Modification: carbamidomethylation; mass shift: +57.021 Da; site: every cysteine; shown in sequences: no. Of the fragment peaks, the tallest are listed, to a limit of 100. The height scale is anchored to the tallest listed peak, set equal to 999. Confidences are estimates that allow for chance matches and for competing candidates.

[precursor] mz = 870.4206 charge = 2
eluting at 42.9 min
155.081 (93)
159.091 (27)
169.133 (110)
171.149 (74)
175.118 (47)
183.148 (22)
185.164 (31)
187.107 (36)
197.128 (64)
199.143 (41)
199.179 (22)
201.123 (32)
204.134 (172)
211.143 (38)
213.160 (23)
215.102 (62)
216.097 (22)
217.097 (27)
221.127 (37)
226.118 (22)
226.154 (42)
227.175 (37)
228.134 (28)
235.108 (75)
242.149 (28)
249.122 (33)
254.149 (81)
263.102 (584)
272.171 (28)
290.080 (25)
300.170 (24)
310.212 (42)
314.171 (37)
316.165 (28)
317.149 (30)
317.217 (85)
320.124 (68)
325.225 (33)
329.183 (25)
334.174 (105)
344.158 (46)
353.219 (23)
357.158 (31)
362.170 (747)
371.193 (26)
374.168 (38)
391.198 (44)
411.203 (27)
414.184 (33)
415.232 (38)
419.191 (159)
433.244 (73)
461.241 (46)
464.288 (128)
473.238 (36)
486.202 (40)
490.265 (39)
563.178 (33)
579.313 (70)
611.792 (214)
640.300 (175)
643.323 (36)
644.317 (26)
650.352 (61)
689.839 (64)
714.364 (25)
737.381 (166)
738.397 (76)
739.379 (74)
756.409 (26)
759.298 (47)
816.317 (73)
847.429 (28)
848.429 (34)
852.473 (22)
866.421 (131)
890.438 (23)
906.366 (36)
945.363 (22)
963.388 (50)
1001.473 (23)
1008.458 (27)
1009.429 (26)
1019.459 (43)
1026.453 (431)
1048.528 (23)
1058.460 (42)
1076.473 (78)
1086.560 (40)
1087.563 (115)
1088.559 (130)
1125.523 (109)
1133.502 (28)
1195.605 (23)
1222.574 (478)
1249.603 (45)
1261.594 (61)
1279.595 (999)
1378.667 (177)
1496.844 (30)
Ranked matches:
1. FDVVGPVCESADFLGK | 0.99
Mods: only the fixed ones | Elemental formula: C78H118N18O25S | Calculated monoisotopic mass: 1738.8236 Da | Matched intensity: 71% | Bonds covered: 13 of 15 | Neutral mass: 1738.827 Da | Order not shown by the fragments: F1-D2, G15-K16
Ions assigned: y2 = 204.134, y3 = 317.217, y4 = 464.288, y5 = 579.313, y6 = 650.352, y7 = 737.381, y8 = 866.421, y9 = 1026.453, y10 = 1125.523, y11 = 1222.574, y11^2 = 611.792, y12 = 1279.595, y12^2 = 640.300, y13 = 1378.667, y13^2 = 689.839, y14^2 = 739.379, b2 = 263.102, b3 = 362.170, b4 = 461.241, y2-NH3 = 187.107, y9-NH3 = 1009.429, y12-H2O = 1261.594, b3-H2O = 344.158, a2 = 235.108, a3 = 334.174, a4 = 433.244, int(GP) = 155.081, int(PV-CO) = 169.133, int(VV-CO) = 171.149, int(PV) = 197.128, int(VV) = 199.143, int(DV) = 215.102, int(VGP) = 254.149, int(CE) = 290.080, int(DVV) = 314.171, int(VVGP) = 353.219, int(PVC) = 357.158, int(DVVG) = 371.193, int(PVCE) = 486.202

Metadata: Source organism: Nicotiana benthamiana. Sample details: material: leaf; treatment: biotin labelling; time: 2 h; extract: streptavidin enrichment of biotinylated proteins. The proteins underwent trypsin digestion. Recorded with HCD fragmentation (instrument: Q Exactive).